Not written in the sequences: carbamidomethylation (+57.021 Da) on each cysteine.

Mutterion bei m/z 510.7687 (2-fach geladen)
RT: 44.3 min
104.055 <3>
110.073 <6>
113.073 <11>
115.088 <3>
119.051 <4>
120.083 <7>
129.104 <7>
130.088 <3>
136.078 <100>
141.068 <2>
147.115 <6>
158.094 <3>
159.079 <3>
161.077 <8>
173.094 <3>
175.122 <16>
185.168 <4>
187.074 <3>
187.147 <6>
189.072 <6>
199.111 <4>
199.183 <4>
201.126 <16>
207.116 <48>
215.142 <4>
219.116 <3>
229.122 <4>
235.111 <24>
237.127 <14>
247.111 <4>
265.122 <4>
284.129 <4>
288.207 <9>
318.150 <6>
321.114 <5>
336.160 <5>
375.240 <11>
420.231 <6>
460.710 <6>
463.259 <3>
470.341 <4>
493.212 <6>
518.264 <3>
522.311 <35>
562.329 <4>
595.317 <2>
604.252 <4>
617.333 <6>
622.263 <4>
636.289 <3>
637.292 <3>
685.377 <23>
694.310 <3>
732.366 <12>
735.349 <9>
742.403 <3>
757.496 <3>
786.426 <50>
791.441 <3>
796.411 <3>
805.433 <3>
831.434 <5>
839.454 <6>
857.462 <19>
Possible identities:
1. YATYFTVR | 0.99
PTMs: none
Error: +14.9 ppm
Bond coverage: 6 of 7
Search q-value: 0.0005
Protein: DNA polymerase III PolC-type (polC, A0A1D2JQL0)
Location: 1293-1300
Observed mass: 1019.523 Da
Peptide ends: one end was not made by the enzyme
Order taken from the database: T6-V7
Explained peaks: F immonium = 120.083 | Y immonium = 136.078 | y1-NH3 = 158.094 | int(AT) = 173.094 | y1 = 175.122 | int(TV) = 201.126 | a2 = 207.116 | b2 = 235.111 | int(TY-CO) = 237.127 | int(TY-H2O) = 247.111 | int(TY) = 265.122 | b3-H2O = 318.150 | b3 = 336.160 | y3 = 375.240 | y7-H2O++ = 420.231 | y4 = 522.311 | y5 = 685.377 | y6 = 786.426 | y7-H2O = 839.454 | y7 = 857.462

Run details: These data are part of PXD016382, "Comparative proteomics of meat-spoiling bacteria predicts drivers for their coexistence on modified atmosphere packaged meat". The sample: material: bacterial cells; medium: meat simulation medium; time: exponential growth phase. Proteins were subjected to digestion with trypsin. Acquisition details: instrument Q Exactive HF-X, fragmentation HCD.